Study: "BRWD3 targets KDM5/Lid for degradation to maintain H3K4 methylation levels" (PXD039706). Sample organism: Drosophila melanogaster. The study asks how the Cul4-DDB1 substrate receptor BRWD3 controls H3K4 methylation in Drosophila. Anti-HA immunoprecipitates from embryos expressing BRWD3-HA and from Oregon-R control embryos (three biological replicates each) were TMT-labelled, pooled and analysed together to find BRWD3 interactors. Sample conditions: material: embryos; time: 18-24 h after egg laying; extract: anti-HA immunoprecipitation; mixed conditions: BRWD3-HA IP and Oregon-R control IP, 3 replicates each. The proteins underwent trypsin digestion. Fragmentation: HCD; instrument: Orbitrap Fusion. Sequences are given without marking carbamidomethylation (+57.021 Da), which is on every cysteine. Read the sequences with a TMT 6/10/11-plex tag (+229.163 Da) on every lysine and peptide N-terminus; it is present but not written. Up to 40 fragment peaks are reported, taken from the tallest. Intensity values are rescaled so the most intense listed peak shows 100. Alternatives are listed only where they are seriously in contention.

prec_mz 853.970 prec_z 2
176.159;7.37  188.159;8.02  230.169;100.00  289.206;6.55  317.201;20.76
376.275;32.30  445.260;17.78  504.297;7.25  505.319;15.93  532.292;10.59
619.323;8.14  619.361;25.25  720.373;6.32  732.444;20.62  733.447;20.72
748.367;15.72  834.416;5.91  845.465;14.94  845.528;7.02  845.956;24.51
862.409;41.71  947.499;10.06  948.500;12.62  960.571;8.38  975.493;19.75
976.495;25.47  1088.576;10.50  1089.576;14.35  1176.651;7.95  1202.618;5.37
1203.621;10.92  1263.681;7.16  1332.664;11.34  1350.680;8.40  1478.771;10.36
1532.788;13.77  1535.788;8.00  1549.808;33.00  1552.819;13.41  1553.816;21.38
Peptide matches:
- SQSSENILNEK - 99%
Mods: only the fixed ones; Formula: C66[13C]8H125N17[15N]2O26; Explained intensity: 58%; Source protein: Kinesin-like protein (pav, Q8SXT9); Taxon: Drosophila melanogaster
Fragment ions: intact tag at 230.169; a1 at 289.206; b1 at 317.201; y1 at 376.275; b2 at 445.260; a3 at 504.297; y2 at 505.319; b3 at 532.292; b4 at 619.323; y3 at 619.361; a5 at 720.373; y4 at 732.444; b5 at 748.367; a6 at 834.416; y5 at 845.528; b6 at 862.409; a7 at 947.499; b7 at 975.493; b8 at 1088.576; b9 at 1202.618